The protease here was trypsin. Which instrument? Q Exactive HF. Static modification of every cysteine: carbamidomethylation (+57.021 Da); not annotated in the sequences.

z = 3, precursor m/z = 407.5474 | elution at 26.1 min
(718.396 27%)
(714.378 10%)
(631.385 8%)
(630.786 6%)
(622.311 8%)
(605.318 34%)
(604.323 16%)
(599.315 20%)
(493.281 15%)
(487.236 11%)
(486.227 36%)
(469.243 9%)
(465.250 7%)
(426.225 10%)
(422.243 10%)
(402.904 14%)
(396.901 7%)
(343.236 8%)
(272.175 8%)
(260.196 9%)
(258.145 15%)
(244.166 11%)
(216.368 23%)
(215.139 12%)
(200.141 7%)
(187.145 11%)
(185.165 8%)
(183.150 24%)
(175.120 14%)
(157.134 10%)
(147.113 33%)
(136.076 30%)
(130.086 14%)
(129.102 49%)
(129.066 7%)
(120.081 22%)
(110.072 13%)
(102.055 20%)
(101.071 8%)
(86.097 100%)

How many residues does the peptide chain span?
Residue count: 10.

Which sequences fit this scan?
1. AREELEAFQK - 0.99

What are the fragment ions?
147.113  y1
422.243  y3
493.281  y4
622.311  y5
486.227  b4
599.315  b5
129.102  y1-18
130.086  y1-17
258.145  y2-17
86.097  imm L/I
101.071  imm Q
102.055  imm E
120.081  imm F

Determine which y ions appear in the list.
y1, y3, y4 and y5.

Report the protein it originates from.
Clathrin light chain (CAUS1442_LOCUS13358, A0A7S0F5J0), residues 167 to 176.